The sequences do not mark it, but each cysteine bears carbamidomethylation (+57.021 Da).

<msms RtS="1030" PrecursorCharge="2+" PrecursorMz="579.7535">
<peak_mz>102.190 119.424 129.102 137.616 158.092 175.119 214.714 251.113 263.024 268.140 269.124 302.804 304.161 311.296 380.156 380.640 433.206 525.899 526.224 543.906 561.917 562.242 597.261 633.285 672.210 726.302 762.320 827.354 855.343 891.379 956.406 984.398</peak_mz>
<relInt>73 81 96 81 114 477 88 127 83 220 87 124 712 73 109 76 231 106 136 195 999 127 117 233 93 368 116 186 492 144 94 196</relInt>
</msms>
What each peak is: [(175.119, "y1"), (304.161, "y2"), (433.206, "y3"), (562.242, "y4"), (633.285, "y5"), (762.320, "y6"), (891.379, "y7"), (268.140, "b2"), (526.224, "b4"), (597.261, "b5"), (726.302, "b6"), (855.343, "b7"), (984.398, "b8"), (158.092, "y1-NH3"), (251.113, "b2-NH3"), (380.156, "b3-NH3"), (827.354, "a7")]
Assignment: [-17.0265]-QREEAEEER
Probability: 0.99
Mods: cyclisation to pyroglutamate on the N-terminus; Molecular formula: C45H71N15O21; Monoisotopic mass: 1157.4949 Da; Matched intensity: 64%; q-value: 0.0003; Protein's organism: Rattus norvegicus

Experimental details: The study's record names Mus musculus and Rattus norvegicus. The protease here was trypsin.